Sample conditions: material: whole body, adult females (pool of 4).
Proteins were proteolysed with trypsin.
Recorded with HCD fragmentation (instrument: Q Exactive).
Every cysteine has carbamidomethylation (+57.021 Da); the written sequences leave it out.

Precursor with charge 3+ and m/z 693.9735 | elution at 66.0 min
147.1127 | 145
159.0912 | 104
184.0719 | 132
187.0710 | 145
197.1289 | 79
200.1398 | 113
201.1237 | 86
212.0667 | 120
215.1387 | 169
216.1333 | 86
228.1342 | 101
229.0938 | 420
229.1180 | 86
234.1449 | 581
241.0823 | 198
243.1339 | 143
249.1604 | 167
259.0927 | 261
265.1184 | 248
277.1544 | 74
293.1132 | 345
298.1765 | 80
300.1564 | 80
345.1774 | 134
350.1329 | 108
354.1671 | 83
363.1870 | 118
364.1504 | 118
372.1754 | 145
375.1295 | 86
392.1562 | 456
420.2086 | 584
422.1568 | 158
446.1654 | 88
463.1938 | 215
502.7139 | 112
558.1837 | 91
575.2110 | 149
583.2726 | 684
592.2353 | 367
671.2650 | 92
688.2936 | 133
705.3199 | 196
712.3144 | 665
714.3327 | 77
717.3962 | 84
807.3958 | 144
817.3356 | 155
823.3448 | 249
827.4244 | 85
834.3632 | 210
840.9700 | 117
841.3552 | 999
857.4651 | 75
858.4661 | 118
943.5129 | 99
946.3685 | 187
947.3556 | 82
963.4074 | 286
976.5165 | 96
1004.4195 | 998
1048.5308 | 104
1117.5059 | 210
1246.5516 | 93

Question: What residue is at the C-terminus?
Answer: Lysine [K].

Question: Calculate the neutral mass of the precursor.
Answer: Multiplying (m/z − 1.00728) by 3 gives a neutral mass of 2078.899 Da.

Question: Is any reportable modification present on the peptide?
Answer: None to report.

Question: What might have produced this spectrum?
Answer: NNYAELEELYEEYGESK, 99%

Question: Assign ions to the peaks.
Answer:
147.1127  y1
187.0710  int(GE)
212.0667  b2-NH3
215.1387  int(EL-CO)
216.1333  y2-H2O
229.0938  b2
234.1449  y2
241.0823  int(EE-H2O)
243.1339  int(EL)
249.1604  int(LY-CO)
259.0927  int(EE)
265.1184  int(YE-CO)
277.1544  int(LY)
293.1132  int(YE)
345.1774  y3-H2O
350.1329  int(EYG)
354.1671  int(ELE-H2O)
363.1870  y3
364.1504  int(YAE)
372.1754  int(ELE)
375.1295  b3-NH3
392.1562  b3
420.2086  y4
422.1568  int(YEE)
446.1654  b4-NH3
463.1938  b4
502.7139  y8²⁺
575.2110  b5-NH3
583.2726  y5
592.2353  b5
688.2936  y11²⁺
705.3199  b6
712.3144  y6
817.3356  b7-NH3
823.3448  y7-H2O
834.3632  b7
841.3552  y7
963.4074  b8
1004.4195  y8
1117.5059  y9
1246.5516  y10